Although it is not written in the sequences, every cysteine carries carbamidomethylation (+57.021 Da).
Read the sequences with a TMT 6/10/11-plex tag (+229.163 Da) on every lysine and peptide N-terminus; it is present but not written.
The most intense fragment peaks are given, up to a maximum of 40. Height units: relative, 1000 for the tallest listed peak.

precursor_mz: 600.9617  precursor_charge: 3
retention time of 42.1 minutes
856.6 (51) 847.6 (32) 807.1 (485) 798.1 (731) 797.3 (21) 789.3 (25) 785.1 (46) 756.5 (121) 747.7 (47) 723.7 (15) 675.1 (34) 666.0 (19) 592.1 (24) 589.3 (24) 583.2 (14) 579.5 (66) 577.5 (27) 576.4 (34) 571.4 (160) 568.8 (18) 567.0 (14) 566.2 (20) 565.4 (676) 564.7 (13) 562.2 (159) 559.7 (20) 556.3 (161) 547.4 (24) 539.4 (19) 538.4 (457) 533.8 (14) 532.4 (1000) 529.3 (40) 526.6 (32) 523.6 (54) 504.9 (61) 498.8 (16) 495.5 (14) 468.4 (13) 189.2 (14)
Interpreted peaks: 675.1 [b10(2+)]; 756.5 [b11(2+)]; 807.1 [b12(2+)]; 856.6 [b13(2+)]; 571.4 [b13(3+)]; 529.3 [b7-18(2+)]; 798.1 [b12-18(2+)]; 847.6 [b13-18(2+)]; 538.4 [b7(2+) or b12(3+)]
Proposed peptide: THIQDNHDGTYTVA (prob. 60%)
Precursor neutral mass: 1799.863 Da

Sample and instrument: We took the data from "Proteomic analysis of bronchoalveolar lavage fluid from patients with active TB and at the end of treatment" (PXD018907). The biological material was derived from Homo sapiens. Sample details: material: bronchoalveolar lavage fluid supernatant; mixed groups: active TB pretreatment and end of treatment in one TMT set; extract: albumin and IgG depleted, C18 StageTip fractionated peptides; fraction: fraction 2. Protease for the digest: trypsin. Measured on Orbitrap Fusion Lumos (CID). Fragment m/z values are accurate only to about 0.5.